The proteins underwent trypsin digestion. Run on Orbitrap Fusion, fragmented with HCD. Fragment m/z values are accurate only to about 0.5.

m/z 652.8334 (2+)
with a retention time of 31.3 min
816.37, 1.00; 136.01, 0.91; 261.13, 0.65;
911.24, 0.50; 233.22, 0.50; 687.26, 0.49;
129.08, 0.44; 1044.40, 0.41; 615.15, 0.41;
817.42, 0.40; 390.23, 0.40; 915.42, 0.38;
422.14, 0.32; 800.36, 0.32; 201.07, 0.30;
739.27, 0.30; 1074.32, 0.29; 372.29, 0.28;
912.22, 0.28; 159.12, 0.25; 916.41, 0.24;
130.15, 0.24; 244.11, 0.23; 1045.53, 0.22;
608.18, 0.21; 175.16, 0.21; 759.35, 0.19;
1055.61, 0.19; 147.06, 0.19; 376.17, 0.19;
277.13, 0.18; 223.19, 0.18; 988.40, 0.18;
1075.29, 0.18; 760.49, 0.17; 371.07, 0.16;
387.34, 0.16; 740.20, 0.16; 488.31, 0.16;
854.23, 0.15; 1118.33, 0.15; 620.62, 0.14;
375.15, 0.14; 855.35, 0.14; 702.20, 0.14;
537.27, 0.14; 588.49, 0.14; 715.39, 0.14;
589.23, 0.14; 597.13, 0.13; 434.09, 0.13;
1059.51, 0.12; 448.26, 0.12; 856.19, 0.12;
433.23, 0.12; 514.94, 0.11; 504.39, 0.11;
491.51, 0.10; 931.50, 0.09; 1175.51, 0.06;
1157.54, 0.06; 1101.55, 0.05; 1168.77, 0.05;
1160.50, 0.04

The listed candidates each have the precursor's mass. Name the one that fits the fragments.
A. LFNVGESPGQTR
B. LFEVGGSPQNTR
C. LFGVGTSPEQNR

B, sequence LFEVGGSPQNTR. Matched ions (b and y): 5 for A, 9 for B and 4 for C.

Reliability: firm
Matched peaks:
- y1, 175.16
- y3, 390.23
- y5, 615.15
- y6, 702.20
- y7, 759.35
- y8, 816.37
- y9, 915.42
- y10, 1044.40
- b2, 261.13
- a2, 233.22
- y8 iso1, 817.42
- y9 iso1, 916.41
- y10 iso1, 1045.53